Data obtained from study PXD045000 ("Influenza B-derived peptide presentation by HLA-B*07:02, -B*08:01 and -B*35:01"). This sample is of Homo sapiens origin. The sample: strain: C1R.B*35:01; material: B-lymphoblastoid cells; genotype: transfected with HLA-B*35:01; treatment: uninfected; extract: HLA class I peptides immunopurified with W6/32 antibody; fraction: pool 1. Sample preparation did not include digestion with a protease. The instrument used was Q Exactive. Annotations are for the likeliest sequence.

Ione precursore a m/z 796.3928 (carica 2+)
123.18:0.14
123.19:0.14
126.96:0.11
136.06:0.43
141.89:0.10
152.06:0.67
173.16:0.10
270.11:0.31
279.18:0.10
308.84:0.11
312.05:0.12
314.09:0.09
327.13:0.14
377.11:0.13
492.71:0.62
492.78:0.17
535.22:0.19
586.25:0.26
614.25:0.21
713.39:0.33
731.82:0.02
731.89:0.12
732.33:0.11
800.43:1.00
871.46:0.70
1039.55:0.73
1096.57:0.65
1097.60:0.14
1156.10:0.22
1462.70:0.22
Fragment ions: 713.39 [y_7], 800.43 [y_8 +S], 871.46 [y_9 +A], 1039.55 [y_11 +PA], 1096.57 [y_12 +G], 535.22 [b_6-H2O], 270.11 [internal-GPD], 327.13 [internal-GPDG]
Rank 1: EPGPDGPAASGPAAIRE
Probability correct: 90%
PTMs: none | Elemental formula: C67H106N20O25 | Calculated mass: 1590.7638 Da | Precursor mass error: +4.6 ppm | Matched intensity: 48% | Backbone bonds with an ion: 5 of 16 | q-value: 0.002 | Protein match: Spermidine synthase (SRM, P19623) | Stretches of unproven order: E1-D5, P7-A8, G11-E17